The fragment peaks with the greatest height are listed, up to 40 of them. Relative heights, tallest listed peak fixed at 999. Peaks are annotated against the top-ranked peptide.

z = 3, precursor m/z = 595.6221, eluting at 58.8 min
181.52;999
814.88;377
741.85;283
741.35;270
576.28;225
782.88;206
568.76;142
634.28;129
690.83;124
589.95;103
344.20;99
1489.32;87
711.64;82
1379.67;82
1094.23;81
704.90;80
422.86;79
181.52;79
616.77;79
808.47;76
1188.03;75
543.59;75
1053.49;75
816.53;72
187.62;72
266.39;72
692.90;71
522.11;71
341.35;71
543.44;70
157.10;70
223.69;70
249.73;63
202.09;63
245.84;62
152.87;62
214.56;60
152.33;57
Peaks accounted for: 576.28 y5, 568.76 y9^2, 634.28 y10^2 +M, 690.83 y11^2 +L, 741.35 y12^2 +T, 814.88 y13^2 +F, 543.59 y13^3, 157.10 b2 +GV, 782.88 y13-CH4SO^2, 741.85 y12^2 M+1
Potential peptides:
1. GVFTLMHYLM[Oxidation]PM[Oxidation]QGK [highly likely, 85%]
Modifications: oxidation on M10 and oxidation on M12 | Molecular formula: C80H125N19O21S3 | Calculated mass: 1783.8460 Da | Error: -0.8 ppm | Backbone bonds with an ion: 6 of 14 | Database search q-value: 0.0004 | Protein: phosphoenolpyruvate carboxykinase (ATP) (CHLRE_02g141400v5, A8J0N7) | Location: 257-271 | Protein's organism: Chlamydomonas reinhardtii | Stretches of unproven order: G1-V2, H7-M10, P11-K15

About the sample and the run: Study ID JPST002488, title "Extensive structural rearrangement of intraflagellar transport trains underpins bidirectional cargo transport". Species: Chlamydomonas reinhardtii. Recorded for this sample: strain: CC-4422 (dhc1b-3, mt+); genotype: dhc1b-3 temperature-sensitive dynein-2 heavy chain mutant; material: cilia; treatment: 34 °C for 10 hours, in situ DSSO cross-linking; medium: Tris-acetate-phosphate (TAP); extract: DSSO cross-linked peptides, size exclusion chromatography fraction; fraction: SEC C4. Digestion: trypsin. Tandem mass spectra were obtained on Orbitrap Eclipse.